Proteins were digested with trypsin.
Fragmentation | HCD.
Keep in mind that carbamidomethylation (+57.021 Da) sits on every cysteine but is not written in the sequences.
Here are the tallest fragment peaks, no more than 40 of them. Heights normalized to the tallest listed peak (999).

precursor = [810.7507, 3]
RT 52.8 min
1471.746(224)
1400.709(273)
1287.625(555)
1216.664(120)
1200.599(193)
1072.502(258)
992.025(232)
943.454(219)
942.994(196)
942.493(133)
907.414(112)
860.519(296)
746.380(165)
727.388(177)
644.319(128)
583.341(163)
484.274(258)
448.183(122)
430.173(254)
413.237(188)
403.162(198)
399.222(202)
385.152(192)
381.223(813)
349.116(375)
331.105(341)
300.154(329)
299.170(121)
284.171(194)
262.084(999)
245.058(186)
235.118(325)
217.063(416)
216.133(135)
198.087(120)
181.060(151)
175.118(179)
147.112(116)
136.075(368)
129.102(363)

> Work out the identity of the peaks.
129.10 [y1-18], 147.11 [y1], 198.09 [b2-64], 216.13 [int SK], 235.12 [int PH], 245.06 [b2-17], 262.08 [b2], 284.17 [y2], 300.15 [int ALD], 331.11 [b3-18], 349.12 [b3], 381.22 [y3], 399.22 [int VALD], 413.24 [int ALDL], 430.17 [b4-18], 448.18 [b4], 644.32 [y11^2], 727.39 [y6], 942.49 [y17^2], 942.99 [y17^2+i], 943.45 [y8], 992.03 [y18^2], 1072.50 [y9], 1200.60 [y10], 1287.63 [y11], 1400.71 [y12], 1471.75 [y13]

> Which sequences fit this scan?
1. M[Oxidation]NSVVALDLAISKETDAFQPHK	0.99

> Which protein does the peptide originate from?
Nidogen-1 (NID1, P14543), residues 1170 to 1191.

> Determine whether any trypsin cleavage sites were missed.
Cleavage did not occur after K13; the total is 1.

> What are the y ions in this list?
y1, y2, y3, y6, y8, y9, y10, y11, y12, y13, y17 and y18.